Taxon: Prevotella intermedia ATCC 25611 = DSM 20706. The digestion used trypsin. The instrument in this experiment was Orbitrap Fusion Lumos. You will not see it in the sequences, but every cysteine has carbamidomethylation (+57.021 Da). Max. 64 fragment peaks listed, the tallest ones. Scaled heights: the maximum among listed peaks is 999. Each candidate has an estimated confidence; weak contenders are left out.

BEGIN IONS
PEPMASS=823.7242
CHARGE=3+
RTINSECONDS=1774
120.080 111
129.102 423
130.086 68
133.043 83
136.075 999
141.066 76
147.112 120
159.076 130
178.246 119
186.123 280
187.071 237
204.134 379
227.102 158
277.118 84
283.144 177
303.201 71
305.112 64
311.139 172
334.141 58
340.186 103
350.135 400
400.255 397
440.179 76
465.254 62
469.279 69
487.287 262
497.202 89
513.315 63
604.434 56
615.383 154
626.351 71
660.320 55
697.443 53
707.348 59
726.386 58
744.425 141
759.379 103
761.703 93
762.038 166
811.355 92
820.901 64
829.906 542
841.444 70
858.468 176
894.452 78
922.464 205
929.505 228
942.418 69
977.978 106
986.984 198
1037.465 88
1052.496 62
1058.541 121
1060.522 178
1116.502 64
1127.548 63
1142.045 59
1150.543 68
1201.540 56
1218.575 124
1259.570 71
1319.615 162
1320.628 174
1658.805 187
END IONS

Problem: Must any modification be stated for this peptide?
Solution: Modifications to report: none.

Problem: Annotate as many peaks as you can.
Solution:
* 147.112 = y1
* 204.134 = y2
* 303.201 = y3
* 400.255 = y4
* 487.287 = y5
* 615.383 = y6
* 744.425 = y7
* 858.468 = y8
* 929.505 = y9
* 465.254 = y9 2+
* 1058.541 = y10
* 1218.575 = y11
* 1319.615 = y12
* 660.320 = y12 2+
* 1658.805 = y15
* 829.906 = y15 2+
* 922.464 = y17 2+
* 986.984 = y18 2+
* 1060.522 = y19 2+
* 707.348 = y19 3+
* 1142.045 = y20 2+
* 761.703 = y20 3+
* 187.071 = b2
* 350.135 = b3
* 497.202 = b4
* 811.355 = b7
* 1037.465 = b9
* 1150.543 = b10
* 129.102 = y1-H2O
* 130.086 = y1-NH3
* 186.123 = y2-H2O
* 469.279 = y5-H2O
* 841.444 = y8-NH3
* 1201.540 = y11-NH3
* 820.901 = y15-H2O 2+
* 977.978 = y18-H2O 2+
* 159.076 = a2
* 227.102 = internal PE
* 277.118 = internal FE
* 283.144 = internal YF-CO
* 311.139 = internal YF
* 334.141 = internal FEG
* 340.186 = internal PEI
* 440.179 = internal EYF
* 120.080 = F immonium
* 133.043 = C(cam) immonium
* 136.075 = Y immonium
* 762.038 = y20 3+ 13C
* 1320.628 = y12 13C

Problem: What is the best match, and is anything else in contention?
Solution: GEYFEGKPEITCEANEKSPVGK
Estimated confidence: firm, 99%
Alternatives: -